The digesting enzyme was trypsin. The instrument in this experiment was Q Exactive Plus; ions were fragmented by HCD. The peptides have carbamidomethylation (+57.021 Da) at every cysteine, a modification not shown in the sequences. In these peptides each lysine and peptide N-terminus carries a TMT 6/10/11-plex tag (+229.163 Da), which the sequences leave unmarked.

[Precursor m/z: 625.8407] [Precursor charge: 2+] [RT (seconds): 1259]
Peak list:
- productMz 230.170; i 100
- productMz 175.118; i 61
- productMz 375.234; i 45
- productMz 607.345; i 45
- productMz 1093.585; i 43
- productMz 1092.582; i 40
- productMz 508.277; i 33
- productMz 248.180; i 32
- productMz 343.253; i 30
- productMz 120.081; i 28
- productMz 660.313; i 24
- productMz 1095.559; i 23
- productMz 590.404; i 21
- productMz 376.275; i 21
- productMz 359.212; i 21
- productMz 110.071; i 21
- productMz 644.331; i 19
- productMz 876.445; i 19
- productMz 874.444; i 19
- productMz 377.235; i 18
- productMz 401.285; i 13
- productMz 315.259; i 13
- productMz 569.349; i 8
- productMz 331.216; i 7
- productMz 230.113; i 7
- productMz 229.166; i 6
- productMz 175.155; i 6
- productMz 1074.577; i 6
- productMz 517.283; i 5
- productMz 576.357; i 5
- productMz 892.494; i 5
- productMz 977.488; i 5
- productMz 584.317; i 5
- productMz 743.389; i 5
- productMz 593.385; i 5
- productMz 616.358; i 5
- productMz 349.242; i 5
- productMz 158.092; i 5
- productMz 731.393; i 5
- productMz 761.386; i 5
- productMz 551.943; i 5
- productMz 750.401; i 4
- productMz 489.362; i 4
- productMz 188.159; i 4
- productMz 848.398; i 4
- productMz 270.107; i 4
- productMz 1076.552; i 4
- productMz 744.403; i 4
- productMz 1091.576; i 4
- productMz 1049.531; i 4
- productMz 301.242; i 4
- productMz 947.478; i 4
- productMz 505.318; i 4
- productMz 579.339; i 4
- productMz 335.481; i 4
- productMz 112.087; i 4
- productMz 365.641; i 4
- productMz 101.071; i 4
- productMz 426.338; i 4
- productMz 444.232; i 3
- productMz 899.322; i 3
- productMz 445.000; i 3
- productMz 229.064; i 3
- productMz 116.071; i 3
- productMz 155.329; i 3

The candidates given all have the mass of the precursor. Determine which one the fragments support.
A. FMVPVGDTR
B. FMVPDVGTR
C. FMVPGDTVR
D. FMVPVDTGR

FMVPGDTVR, choice C.

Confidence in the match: 0.99
Fragment matches: 112.09 -> Imm-R-NH3, 120.08 -> Imm-F, 158.09 -> y1-NH3, 175.12 -> y1, 230.17 -> cleaved tag, 270.11 -> PGD internal, 349.24 -> a1, 375.23 -> y3, 377.24 -> b1, 508.28 -> b2, 607.35 -> b3, 644.33 -> y6, 874.44 -> y8, 876.45 -> b6, 977.49 -> b7, 1076.55 -> b8